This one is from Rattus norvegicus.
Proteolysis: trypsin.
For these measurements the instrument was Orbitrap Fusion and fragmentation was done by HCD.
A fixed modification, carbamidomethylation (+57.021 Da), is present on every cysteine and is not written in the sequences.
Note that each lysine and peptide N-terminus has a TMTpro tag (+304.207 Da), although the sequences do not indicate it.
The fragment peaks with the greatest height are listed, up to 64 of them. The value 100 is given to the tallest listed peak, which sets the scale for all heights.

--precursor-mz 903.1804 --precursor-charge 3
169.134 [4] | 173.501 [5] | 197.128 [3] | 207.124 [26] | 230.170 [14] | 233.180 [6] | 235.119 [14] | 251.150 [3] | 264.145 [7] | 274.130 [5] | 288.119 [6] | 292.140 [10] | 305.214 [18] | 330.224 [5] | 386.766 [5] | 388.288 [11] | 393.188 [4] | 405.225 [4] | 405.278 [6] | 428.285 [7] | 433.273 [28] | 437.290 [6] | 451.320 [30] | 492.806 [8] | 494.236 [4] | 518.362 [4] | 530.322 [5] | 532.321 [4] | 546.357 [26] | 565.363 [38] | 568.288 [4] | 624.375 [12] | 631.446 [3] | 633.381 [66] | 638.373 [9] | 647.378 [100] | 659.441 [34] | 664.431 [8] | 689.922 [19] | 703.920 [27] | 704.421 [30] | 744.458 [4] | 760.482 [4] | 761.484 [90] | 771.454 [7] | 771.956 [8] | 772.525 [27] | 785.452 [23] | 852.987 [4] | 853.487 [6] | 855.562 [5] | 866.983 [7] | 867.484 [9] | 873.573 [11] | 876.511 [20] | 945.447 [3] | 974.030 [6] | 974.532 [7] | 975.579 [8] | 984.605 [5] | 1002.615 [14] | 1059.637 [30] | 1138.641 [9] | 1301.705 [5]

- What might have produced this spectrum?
  QLLLTEGPHLYYVDPVNK
Conf.: secure, 99%
Competing matches: none

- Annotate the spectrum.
  y1+ 451.320, y2+ 565.363, y3+ 664.431, y4+ 761.484, y5+ 876.511, y6+ 975.579, y7+ 1138.641, y8+ 1301.705, b1+ 433.273, b2+ 546.357, b3+ 659.441, b4+ 772.525, b5+ 873.573, b6+ 1002.615, b7+ 1059.637, b9++ 647.378, b10++ 703.920, b11++ 785.452, b12++ 866.983, b14++ 974.030, y4-NH3+ 744.458, b5-H2O+ 855.562, b6-H2O+ 984.605, b9-H2O++ 638.373, a1+ 405.278, a2+ 518.362, a3+ 631.446, internal PV-CO 169.134, internal PV 197.128, internal PH-CO 207.124, internal PH 235.119, internal HL 251.150, internal TEG 288.119, internal GPH 292.140, internal GPHL 405.225, tag ion 305.214, b10++ iso1 704.421, b12++ iso1 867.484, b14++ iso1 974.532

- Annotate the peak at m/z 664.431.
  The annotation at m/z 664.431 is y3+, which stands for the last 3 residues (VNK), charge 1+.

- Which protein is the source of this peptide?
  3-phosphoinositide-dependent protein kinase 1 (Pdpk1, O55173), residues 478 to 495.

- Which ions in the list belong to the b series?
  b1, b2, b3, b4, b5, b6, b7, b9, b10, b11, b12 and b14.